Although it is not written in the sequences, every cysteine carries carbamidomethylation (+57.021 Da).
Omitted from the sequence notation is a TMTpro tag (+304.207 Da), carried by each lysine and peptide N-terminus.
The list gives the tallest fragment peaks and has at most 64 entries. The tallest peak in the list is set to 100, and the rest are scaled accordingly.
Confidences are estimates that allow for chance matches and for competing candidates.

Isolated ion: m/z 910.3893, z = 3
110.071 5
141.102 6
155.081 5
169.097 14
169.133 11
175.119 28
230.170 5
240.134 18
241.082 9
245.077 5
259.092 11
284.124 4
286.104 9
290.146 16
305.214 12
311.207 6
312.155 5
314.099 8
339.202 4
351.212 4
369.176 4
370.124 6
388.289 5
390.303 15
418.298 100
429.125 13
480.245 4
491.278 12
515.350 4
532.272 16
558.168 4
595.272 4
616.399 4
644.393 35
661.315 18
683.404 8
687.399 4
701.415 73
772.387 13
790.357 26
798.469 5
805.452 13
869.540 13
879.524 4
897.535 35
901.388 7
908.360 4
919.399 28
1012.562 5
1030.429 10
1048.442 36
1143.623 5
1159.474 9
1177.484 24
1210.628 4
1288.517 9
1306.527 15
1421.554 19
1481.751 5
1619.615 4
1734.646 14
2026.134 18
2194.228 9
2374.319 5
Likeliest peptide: LPEGPVDS(ph)EDEEEEEEEIDR [almost certain, 99%]
Chemical formula: C103[13C]7H171N24[15N]2O52P
Explained intensity: 76%
Cleavages seen: 17 of 19
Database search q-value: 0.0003
Observed mass: 2728.146 Da
Explained peaks: {"175.119": "y1", "290.146": "y2", "532.272": "y4", "661.315": "y5", "790.357": "y6", "919.399": "y7", "1048.442": "y8", "1177.484": "y9", "1306.527": "y10", "1421.554": "y11", "418.298": "b1", "515.350": "b2", "644.393": "b3", "701.415": "b4", "798.469": "b5", "897.535": "b6", "1012.562": "b7", "901.388": "y7-H2O", "1030.429": "y8-H2O", "1159.474": "y9-H2O", "1288.517": "y10-H2O", "1619.615": "y13-H3PO4", "1734.646": "y14-H3PO4", "683.404": "b4-H2O", "879.524": "b6-H2O", "1210.628": "b9-H3PO4", "390.303": "a1", "616.399": "a3", "869.540": "a6", "155.081": "GP internal", "241.082": "EE-H2O internal", "245.077": "ED internal", "259.092": "EE internal", "284.124": "PEG internal", "312.155": "PVD internal", "369.176": "GPVD internal", "480.245": "PEGPV internal", "595.272": "PEGPVD internal", "305.214": "whole tag"}

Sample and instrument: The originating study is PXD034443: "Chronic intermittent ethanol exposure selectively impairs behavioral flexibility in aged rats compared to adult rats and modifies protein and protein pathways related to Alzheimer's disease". This one is from Rattus norvegicus. Conditions of this sample: material: hippocampus; time: young adult (8 weeks old at start); extract: phosphopeptide enrichment; tmt mix: ethanol gavage and water gavage rats; fraction: 3. For digestion, trypsin was used. MS instrument: Q Exactive HF.